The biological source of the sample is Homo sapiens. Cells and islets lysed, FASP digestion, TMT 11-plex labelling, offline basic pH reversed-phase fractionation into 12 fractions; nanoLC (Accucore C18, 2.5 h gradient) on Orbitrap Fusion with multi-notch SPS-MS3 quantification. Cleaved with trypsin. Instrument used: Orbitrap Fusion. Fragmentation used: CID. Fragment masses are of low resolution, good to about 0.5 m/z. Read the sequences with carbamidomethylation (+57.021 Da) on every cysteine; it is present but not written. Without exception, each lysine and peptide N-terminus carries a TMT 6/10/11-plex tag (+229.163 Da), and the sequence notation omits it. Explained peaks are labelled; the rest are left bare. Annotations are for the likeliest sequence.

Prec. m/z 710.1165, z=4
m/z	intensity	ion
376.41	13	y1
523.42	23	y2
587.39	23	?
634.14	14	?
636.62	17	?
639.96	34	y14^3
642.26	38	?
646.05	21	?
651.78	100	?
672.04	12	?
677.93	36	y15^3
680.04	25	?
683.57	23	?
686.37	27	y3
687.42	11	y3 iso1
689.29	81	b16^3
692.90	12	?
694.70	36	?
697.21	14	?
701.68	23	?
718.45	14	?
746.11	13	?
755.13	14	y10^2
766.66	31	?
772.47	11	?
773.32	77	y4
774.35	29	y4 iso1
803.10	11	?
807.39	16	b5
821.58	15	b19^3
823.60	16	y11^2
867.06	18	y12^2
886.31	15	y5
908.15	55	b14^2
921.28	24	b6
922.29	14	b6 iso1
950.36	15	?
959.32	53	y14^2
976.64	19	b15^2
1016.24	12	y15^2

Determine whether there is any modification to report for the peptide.
No modification to report.

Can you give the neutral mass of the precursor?
Result 2836.437 Da; calc: (m/z − 1.00728) × 4.

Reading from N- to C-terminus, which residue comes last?
K = lysine.

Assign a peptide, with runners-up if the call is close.
VTYTINPSSHCNPNHLSYFK [99%]